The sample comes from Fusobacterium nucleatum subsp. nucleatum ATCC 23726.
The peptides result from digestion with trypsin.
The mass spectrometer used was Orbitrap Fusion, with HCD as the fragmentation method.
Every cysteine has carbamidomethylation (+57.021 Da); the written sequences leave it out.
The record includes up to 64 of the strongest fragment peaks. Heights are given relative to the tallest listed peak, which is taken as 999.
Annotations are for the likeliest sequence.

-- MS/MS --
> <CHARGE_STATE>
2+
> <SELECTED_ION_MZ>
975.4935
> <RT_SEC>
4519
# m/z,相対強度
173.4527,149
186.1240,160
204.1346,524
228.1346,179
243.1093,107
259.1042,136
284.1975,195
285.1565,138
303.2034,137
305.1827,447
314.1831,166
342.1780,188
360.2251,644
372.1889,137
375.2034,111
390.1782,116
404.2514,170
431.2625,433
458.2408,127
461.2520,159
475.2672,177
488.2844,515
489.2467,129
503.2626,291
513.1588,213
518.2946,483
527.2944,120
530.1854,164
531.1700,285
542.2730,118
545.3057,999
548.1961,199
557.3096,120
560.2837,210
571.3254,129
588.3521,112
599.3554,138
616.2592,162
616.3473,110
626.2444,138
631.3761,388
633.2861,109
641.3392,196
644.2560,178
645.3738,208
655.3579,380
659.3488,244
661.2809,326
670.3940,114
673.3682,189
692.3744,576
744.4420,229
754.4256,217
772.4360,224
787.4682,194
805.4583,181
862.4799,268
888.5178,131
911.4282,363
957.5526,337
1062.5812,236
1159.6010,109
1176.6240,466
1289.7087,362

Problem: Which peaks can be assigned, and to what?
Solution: y2 +GK = 204.13 | y3 +T = 305.18 | y4 +V = 404.25 | y5 +N = 518.29 | y6 +I = 631.38 | y8 +GV = 787.47 | y9 +T = 888.52 | y11 +SS = 1062.58 | y12 +N = 1176.62 | y13 +I = 1289.71 | b6 = 548.20 | b7 +I = 661.28 | y2-H2O = 186.12 | y12-NH3 = 1159.60 | b6-H2O = 530.19 | b6-NH3 = 531.17 | b7-NH3 = 644.26 | a7 = 633.29 | int. SGN = 259.10 | int. GNI = 285.16 | int. SGNI = 372.19

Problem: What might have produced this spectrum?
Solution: SSDSGNIINSSTGVINVTGK, probability 95%

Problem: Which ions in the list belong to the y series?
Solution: y2, y3, y4, y5, y6, y8, y9, y11, y12 and y13.

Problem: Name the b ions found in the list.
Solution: b6 and b7.

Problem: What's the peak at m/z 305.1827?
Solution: m/z 305.1827 is assigned as y3, that is, the last 3 residues (TGK), charge 1+.

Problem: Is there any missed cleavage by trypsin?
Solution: The peptide contains none.